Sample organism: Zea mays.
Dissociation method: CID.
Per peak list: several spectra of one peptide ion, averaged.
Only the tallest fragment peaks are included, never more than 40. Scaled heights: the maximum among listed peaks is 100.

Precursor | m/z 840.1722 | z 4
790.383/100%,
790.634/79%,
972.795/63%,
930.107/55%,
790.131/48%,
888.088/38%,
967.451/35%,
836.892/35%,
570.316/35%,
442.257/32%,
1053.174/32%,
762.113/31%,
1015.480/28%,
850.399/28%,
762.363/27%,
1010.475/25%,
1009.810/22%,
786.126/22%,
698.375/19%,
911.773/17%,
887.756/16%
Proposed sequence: TVLQQGAINTDELSSKPSQDSQPDHLNAHVK (confidence 0.60)
Interpreted peaks:
790.383/100% (y29++++ M+1),
790.634/79% (y29++++ M+2),
972.795/63% (y27+++),
930.107/55% (y26+++),
790.131/48% (y29++++),
888.088/38% (unknown),
967.451/35% (unknown),
836.892/35% (y15++),
570.316/35% (b5),
442.257/32% (b4),
1053.174/32% (y29+++),
762.113/31% (unknown),
1015.480/28% (y28+++),
850.399/28% (unknown),
762.363/27% (unknown),
1010.475/25% (unknown),
1009.810/22% (unknown),
786.126/22% (unknown),
698.375/19% (b7),
911.773/17% (unknown),
887.756/16% (unknown)